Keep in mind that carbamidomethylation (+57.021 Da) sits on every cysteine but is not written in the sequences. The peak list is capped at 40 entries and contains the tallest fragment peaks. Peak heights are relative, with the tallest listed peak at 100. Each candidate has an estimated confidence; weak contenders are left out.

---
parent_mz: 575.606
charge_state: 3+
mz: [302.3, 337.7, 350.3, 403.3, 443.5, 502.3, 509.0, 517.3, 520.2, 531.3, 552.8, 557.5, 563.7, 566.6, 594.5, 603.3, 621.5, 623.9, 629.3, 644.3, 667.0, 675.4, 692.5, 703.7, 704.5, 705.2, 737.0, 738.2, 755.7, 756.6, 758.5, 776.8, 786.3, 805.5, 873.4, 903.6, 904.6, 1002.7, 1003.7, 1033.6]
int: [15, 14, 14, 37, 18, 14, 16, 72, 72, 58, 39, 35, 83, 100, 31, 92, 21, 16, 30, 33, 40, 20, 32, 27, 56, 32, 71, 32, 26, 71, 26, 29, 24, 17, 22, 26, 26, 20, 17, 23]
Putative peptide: YADAVTACDNIQTFK(+8) (secure, 99%)
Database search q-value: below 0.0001
Peak identities: 302.3: y2, 337.7: b7-H2O++, 350.3: b3, 403.3: y3, 502.3: b5-H2O, 517.3: y8++, 520.2: b5, 531.3: y4, 552.8: y9++, 603.3: y10++, 621.5: b6, 644.3: y5, 692.5: b7, 758.5: y6, 776.8: b14-H2O++, 786.3: b14++, 873.4: y7, 1033.6: y8

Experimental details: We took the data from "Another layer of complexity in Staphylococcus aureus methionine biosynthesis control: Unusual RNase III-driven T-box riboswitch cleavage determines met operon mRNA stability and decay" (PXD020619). Source organism: Staphylococcus aureus subsp. aureus str. Newman. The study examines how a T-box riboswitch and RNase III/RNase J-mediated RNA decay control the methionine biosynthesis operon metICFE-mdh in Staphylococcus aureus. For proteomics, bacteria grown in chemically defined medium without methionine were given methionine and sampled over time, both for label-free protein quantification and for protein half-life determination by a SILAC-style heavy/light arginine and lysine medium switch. The sample: strain: Newman; material: cells; medium: chemically defined medium without methionine; treatment: methionine addition after methionine deprivation; dose: 10 mM methionine. Proteolysis was carried out with trypsin. MS2 resolution: low (0.5 m/z tolerance).